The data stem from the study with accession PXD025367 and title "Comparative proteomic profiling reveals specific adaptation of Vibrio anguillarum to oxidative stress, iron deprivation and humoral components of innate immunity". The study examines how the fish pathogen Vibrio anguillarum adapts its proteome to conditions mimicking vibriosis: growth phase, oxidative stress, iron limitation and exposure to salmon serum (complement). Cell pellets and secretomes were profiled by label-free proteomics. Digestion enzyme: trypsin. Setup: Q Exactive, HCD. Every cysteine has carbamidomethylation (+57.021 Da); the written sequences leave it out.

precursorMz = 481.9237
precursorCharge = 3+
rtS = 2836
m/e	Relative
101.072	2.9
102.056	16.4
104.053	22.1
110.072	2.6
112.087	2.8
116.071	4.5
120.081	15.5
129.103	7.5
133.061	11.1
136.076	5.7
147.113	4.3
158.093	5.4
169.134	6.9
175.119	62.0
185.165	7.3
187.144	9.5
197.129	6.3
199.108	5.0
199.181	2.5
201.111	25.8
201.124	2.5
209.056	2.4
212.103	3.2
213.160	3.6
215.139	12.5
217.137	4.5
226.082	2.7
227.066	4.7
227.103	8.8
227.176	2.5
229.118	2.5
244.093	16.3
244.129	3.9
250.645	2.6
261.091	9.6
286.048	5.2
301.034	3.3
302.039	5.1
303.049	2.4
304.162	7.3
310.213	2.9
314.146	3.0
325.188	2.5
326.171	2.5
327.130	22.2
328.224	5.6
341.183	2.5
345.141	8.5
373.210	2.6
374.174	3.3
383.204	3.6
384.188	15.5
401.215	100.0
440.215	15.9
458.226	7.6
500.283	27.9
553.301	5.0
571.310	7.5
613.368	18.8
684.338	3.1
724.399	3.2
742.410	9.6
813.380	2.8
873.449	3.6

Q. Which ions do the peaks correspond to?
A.
imm. Q: 101.072
imm. E: 102.056
imm. M: 104.053
imm. R-17: 112.087
y1-17: 158.093
internal-VP-28: 169.134
y1: 175.119
internal-LV-28: 185.165
internal-TL-28: 187.144
internal-VP: 197.129
internal-PE-28: 199.108
internal-LL-28: 199.181
y3^2+: 201.111
internal-LV: 213.160
internal-TL: 215.139
b2-18: 226.082
b2-17: 227.066
internal-PE: 227.103
internal-LL: 227.176
b2: 244.093
y4^2+: 250.645
internal-ME: 261.091
y2: 304.162
internal-LVP: 310.213
internal-VPE: 326.171
b3-18: 327.130
internal-TLL: 328.224
b3: 345.141
internal-LME: 374.174
y3-18: 383.204
y3-17: 384.188
y3: 401.215
b4-18: 440.215
b4: 458.226
y4: 500.283
b5-18: 553.301
b5: 571.310
y5: 613.368
b6-18: 684.338
y6-18: 724.399
y6: 742.410
b7-18: 813.380
y7: 873.449

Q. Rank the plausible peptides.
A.
1) DQTLLMELVPER, probability 0.99

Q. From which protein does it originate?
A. DNA-directed RNA polymerase subunit beta (rpoB, A0A1Q1L9C9), residues 234 to 245.

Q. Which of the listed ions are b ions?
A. b2, b3, b4 and b5.

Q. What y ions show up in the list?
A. y1, y2, y3, y4, y5, y6 and y7.